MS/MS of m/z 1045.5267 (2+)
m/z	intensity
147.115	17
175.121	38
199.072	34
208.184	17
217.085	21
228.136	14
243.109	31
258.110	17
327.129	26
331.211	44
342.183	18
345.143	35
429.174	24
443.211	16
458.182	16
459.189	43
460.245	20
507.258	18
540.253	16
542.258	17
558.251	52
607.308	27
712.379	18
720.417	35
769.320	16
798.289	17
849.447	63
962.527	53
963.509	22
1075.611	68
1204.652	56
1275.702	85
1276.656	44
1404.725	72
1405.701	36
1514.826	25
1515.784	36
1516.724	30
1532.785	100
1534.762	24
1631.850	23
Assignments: y13 1532.785 | y11 1275.702 | y12 1404.725 | y9 1075.611 | y7 849.447 | y10 1204.652 | y8 962.527 | b5 558.251 | y3 331.211 | b4 459.189 | y1 175.121 | y13-NH3 1515.784 | y6 720.417 | b3 345.143 | b2-H2O 199.072 | internal-QN 243.109 | y5 607.308 | b3-H2O 327.129 | y14 1631.850 | b2 217.085 | y4 460.245 | internal-QE 258.110 | internal-EAEL 443.211 | internal-VQ 228.136
Peptide candidates:
  DTQNVQEAELIELFEGVR (almost certain)
Modifications: none; Share of listed intensity explained: 73%; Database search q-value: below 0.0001; Protein match: L-lactate dehydrogenase (ldh, P0A3M9); Position in protein: 205-222; Organism: Streptococcus pneumoniae; Neutral mass: 2089.039 Da; Residues the ladder does not order: D1-T2, G16-V17

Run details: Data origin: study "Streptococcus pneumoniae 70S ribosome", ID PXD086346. The sample derives from Streptococcus pneumoniae TIGR4. Experimental condition: strain: TIGR4; material: purified 70S ribosome; extract: in-gel trypsin digest, three gel slices. Digest: trypsin. Acquired on Q Exactive HF.